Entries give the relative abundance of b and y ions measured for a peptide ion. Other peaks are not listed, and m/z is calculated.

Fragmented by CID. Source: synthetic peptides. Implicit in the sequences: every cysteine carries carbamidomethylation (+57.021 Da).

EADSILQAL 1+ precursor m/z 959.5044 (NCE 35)
mz: 316.114 | height: 4 | label: b3; mz: 331.198 | height: 2 | label: y3; mz: 444.282 | height: 7 | label: y4;
mz: 516.230 | height: 8 | label: b5; mz: 557.366 | height: 3 | label: y5; mz: 629.314 | height: 30 | label: b6;
mz: 644.398 | height: 8 | label: y6; mz: 757.373 | height: 58 | label: b7; mz: 828.410 | height: 100 | label: b8

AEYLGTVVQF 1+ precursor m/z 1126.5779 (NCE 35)
mz: 364.150 | height: 2 | label: b3; mz: 477.234 | height: 5 | label: b4; mz: 534.256 | height: 7 | label: b5;
mz: 593.329 | height: 2 | label: y5; mz: 635.304 | height: 11 | label: b6; mz: 650.351 | height: 16 | label: y6;
mz: 734.372 | height: 95 | label: b7; mz: 763.435 | height: 23 | label: y7; mz: 833.440 | height: 100 | label: b8;
mz: 926.498 | height: 36 | label: y8; mz: 961.499 | height: 86 | label: b9

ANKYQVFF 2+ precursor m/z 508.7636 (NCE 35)
mz: 166.086 | height: 50 | label: y1; mz: 186.087 | height: 9 | label: b2; mz: 313.155 | height: 79 | label: y2;
mz: 314.182 | height: 12 | label: b3; mz: 352.690 | height: 4 | label: b6 2+; mz: 412.223 | height: 59 | label: y3;
mz: 426.224 | height: 78 | label: b7 2+; mz: 473.245 | height: 9 | label: y7 2+; mz: 477.246 | height: 14 | label: b4;
mz: 540.282 | height: 3 | label: y4; mz: 605.304 | height: 31 | label: b5; mz: 703.345 | height: 14 | label: y5;
mz: 704.373 | height: 83 | label: b6; mz: 831.440 | height: 19 | label: y6; mz: 851.441 | height: 100 | label: b7

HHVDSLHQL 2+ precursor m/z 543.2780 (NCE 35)
mz: 260.160 | height: 7 | label: y2; mz: 275.125 | height: 25 | label: b2; mz: 356.685 | height: 7 | label: y6 2+;
mz: 374.194 | height: 3 | label: b3; mz: 397.219 | height: 10 | label: y3; mz: 406.219 | height: 2 | label: y7 2+;
mz: 413.701 | height: 15 | label: b7 2+; mz: 474.749 | height: 52 | label: y8 2+; mz: 477.731 | height: 100 | label: b8 2+;
mz: 489.220 | height: 11 | label: b4; mz: 510.303 | height: 2 | label: y4; mz: 597.336 | height: 11 | label: y5;
mz: 689.337 | height: 11 | label: b6; mz: 712.362 | height: 8 | label: y6; mz: 811.431 | height: 34 | label: y7;
mz: 826.395 | height: 25 | label: b7; mz: 948.490 | height: 5 | label: y8

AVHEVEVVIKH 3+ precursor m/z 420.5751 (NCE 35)
mz: 142.589 | height: 7 | label: y2 2+; mz: 156.077 | height: 18 | label: y1; mz: 171.113 | height: 9 | label: b2;
mz: 199.132 | height: 5 | label: y3 2+; mz: 248.666 | height: 24 | label: y4 2+; mz: 284.172 | height: 5 | label: y2;
mz: 298.200 | height: 50 | label: y5 2+; mz: 308.172 | height: 7 | label: b3; mz: 333.166 | height: 6 | label: b6 2+;
mz: 362.721 | height: 3 | label: y6 2+; mz: 382.701 | height: 17 | label: b7 2+; mz: 397.256 | height: 42 | label: y3;
mz: 412.255 | height: 24 | label: y7 2+; mz: 432.235 | height: 2 | label: b8 2+; mz: 437.214 | height: 3 | label: b4;
mz: 476.777 | height: 15 | label: y8 2+; mz: 488.777 | height: 5 | label: b9 2+; mz: 496.324 | height: 28 | label: y4;
mz: 536.283 | height: 9 | label: b5; mz: 545.306 | height: 100 | label: y9 2+; mz: 552.824 | height: 3 | label: b10 2+;
mz: 595.393 | height: 11 | label: y5; mz: 665.325 | height: 35 | label: b6; mz: 764.394 | height: 16 | label: b7;
mz: 823.504 | height: 2 | label: y7; mz: 863.462 | height: 3 | label: b8; mz: 976.546 | height: 2 | label: b9

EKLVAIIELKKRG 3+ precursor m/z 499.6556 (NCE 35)
mz: 186.118 | height: 1 | label: b3 2+; mz: 232.140 | height: 2 | label: y2; mz: 258.145 | height: 2 | label: b2;
mz: 271.171 | height: 2 | label: b5 2+; mz: 301.211 | height: 18 | label: y5 2+; mz: 327.713 | height: 1 | label: b6 2+;
mz: 360.235 | height: 8 | label: y3; mz: 365.732 | height: 2 | label: y6 2+; mz: 371.229 | height: 5 | label: b3;
mz: 384.255 | height: 2 | label: b7 2+; mz: 422.274 | height: 19 | label: y7 2+; mz: 448.776 | height: 2 | label: b8 2+;
mz: 470.297 | height: 3 | label: b4; mz: 478.816 | height: 29 | label: y8 2+; mz: 488.330 | height: 33 | label: y4;
mz: 505.318 | height: 1 | label: b9 2+; mz: 514.335 | height: 61 | label: y9 2+; mz: 563.869 | height: 38 | label: y10 2+;
mz: 569.366 | height: 2 | label: b10 2+; mz: 601.414 | height: 6 | label: y5; mz: 620.411 | height: 100 | label: y11 2+;
mz: 633.413 | height: 2 | label: b11 2+; mz: 654.419 | height: 1 | label: b6; mz: 684.458 | height: 1 | label: y12 2+;
mz: 711.464 | height: 59 | label: b12 2+; mz: 730.457 | height: 5 | label: y6; mz: 843.541 | height: 2 | label: y7